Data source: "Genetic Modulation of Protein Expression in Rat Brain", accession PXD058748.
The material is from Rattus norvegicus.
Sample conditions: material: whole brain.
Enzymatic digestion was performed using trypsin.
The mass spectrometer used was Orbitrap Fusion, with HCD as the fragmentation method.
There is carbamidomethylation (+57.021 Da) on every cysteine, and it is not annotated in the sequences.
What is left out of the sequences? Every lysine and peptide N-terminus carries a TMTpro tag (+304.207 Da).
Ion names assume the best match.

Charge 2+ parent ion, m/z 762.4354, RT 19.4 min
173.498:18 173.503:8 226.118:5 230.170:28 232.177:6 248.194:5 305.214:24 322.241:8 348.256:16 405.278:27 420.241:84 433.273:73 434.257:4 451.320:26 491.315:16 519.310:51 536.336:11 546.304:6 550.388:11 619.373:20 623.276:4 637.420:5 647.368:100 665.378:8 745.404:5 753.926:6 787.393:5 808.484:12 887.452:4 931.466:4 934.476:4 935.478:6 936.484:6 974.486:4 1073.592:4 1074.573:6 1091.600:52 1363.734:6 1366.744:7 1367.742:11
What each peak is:
tag ion 305.21
a1 405.28
b1 433.27
y1 451.32
y8^2 546.30
y2 550.39
y3 637.42
precursor-17^2 753.93
y5 808.48
b6 887.45
b7 974.49
y8-18 1073.59
y8-17 1074.57
y8 1091.60
ID: QPGEGNSVK
Reliability: very strong
Modified residues: only the fixed ones; Chemical formula: C53[13C]14H112N14[15N]4O21; Precursor error: -2.5 ppm; Matched intensity: 37%; Bonds covered: 5 of 8; Measured neutral mass: 1522.856 Da